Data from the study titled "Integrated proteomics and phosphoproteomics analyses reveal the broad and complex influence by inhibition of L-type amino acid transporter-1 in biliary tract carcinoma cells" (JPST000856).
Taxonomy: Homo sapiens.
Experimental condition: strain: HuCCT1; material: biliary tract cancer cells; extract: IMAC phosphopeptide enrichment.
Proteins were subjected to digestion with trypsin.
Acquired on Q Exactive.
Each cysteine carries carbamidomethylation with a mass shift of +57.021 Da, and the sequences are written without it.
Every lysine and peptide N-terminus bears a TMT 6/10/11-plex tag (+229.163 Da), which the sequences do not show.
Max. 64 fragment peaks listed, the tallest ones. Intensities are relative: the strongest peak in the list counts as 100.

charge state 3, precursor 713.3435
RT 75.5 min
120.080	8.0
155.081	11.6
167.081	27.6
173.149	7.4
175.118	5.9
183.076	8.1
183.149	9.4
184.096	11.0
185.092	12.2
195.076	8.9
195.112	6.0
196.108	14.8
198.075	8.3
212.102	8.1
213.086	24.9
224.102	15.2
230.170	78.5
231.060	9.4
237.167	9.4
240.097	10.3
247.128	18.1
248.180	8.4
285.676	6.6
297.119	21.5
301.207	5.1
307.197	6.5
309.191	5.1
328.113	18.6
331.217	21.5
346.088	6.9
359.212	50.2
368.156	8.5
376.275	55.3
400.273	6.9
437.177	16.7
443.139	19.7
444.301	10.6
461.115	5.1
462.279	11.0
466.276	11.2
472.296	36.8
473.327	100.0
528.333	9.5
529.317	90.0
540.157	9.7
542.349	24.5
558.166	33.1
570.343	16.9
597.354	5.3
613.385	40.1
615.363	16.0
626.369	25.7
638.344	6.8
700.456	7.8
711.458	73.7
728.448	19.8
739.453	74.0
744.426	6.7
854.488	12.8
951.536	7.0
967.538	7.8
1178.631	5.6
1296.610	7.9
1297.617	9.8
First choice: ELGPLPDDDDMAS[Phospho]PK
How sure: 99%
Mods: phosphorylation on S13
Formula: C83[13C]8H147N18[15N]2O34PS
Monoisotopic mass: 2137.0056 Da
Backbone bonds with an ion: 9 of 14
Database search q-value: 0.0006
Species: Homo sapiens
Observed mass: 2137.009 Da
Peaks accounted for:
| m/z | ion |
|---|---|
| 155.081 | int(GP) |
| 185.092 | int(PD-CO) |
| 213.086 | int(PD) |
| 230.170 | tag ion |
| 231.060 | int(DD) |
| 237.167 | y(2) 2+ |
| 307.197 | y(4)-H3PO4 2+ |
| 328.113 | int(PDD) |
| 331.217 | a(1) |
| 346.088 | int(DDD) |
| 359.212 | b(1) |
| 376.275 | y(1) |
| 443.139 | int(PDDD) |
| 444.301 | a(2) |
| 461.115 | int(DDDD) |
| 472.296 | b(2) |
| 473.327 | y(2) |
| 529.317 | b(3) |
| 542.349 | y(3)-H3PO4 |
| 558.166 | int(PDDDD) |
| 613.385 | y(4)-H3PO4 |
| 626.369 | b(4) |
| 711.458 | a(5) |
| 739.453 | b(5) |
| 744.426 | y(5)-H3PO4 |
| 951.536 | b(7) |
| 1296.610 | b(10) |
| 1297.617 | b(10) iso1 |